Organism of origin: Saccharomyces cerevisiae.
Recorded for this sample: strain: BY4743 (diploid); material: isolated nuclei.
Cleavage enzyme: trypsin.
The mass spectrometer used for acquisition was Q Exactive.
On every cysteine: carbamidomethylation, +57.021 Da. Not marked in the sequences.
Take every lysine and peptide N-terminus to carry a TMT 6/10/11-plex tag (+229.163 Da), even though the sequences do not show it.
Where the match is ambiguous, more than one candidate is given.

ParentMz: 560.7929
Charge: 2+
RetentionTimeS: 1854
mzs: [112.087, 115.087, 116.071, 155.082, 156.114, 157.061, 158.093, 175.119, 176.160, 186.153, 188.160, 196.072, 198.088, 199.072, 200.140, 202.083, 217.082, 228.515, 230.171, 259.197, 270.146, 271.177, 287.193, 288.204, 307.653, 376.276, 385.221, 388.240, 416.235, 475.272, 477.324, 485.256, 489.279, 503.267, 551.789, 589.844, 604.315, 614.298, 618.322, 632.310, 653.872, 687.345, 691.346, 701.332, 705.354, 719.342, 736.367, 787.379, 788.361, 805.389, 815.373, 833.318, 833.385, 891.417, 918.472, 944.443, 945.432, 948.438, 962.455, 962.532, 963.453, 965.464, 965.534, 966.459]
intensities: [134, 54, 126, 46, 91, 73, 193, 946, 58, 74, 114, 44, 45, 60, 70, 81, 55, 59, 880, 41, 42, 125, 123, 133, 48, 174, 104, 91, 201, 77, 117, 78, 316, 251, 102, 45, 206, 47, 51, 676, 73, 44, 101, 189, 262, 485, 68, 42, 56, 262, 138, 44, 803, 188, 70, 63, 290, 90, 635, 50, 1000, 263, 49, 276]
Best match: GESESNLR
Est. probability: 50%
Next best: GESESNIR, 50%
I/L variants: identical fragment masses.
Measured neutral mass: 1119.571 Da
What each peak is, taking the likeliest candidate: {"y1": 175.119, "whole tag": 230.171, "b6": 833.385, "b4": 632.310, "b5": 719.342, "y4": 489.279, "y6": 705.354, "a6": 805.389, "b3": 503.267, "a4": 604.315, "b2": 416.235, "y1-NH3": 158.093, "b5-H2O": 701.332, "b6-H2O": 815.373, "imm(R-NH3)": 112.087, "y2": 288.204, "y2-NH3": 271.177, "b1": 287.193, "y3-NH3": 385.221, "p-H2O 2+": 551.789, "a5": 691.346, "a2": 388.240, "internal-SN": 202.083, "b3-H2O": 485.256, "a3": 475.272, "internal-ES-H2O": 199.072, "internal-ES": 217.082, "y5": 618.322, "b4-H2O": 614.298, "y6-H2O": 687.345, "a1": 259.197}